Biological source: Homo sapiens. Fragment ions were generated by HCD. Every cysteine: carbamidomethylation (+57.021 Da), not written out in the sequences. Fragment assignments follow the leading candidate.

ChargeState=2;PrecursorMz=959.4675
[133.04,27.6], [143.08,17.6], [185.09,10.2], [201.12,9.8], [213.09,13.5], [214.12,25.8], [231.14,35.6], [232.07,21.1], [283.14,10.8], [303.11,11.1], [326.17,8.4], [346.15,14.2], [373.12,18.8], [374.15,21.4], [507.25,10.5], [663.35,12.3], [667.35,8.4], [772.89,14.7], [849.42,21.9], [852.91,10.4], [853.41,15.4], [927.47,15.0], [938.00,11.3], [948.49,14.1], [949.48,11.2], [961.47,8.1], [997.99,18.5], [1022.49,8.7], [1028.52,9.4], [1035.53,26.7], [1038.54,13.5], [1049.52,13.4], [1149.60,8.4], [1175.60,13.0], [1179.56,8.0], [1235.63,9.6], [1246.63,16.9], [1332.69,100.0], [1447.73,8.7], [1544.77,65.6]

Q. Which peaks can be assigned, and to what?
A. 507.25 = y4; 663.35 = y5; 849.42 = y6; 948.49 = y7; 1035.53 = y8; 1235.63 = y10; 1332.69 = y11; 1447.73 = y12; 1544.77 = y13; 772.89 = y13^2; 852.91 = y14^2; 143.08 = b2; 214.12 = b3; 374.15 = b4; 346.15 = a4; 185.09 = PS internal; 201.12 = SL internal; 213.09 = PD internal; 232.07 = AC internal; 303.11 = AAC internal; 326.17 = PDI internal; 373.12 = CPD internal; 133.04 = Imm-C(cam); 853.41 = y14^2 13C

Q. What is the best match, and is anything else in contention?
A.
* AAACPDPSLSVWRPDIY (99%)

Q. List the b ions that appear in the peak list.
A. b2, b3 and b4.

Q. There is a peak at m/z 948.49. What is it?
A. m/z 948.49 is due to y7, that is, the last 7 residues (VWRPDIY), charge 1+.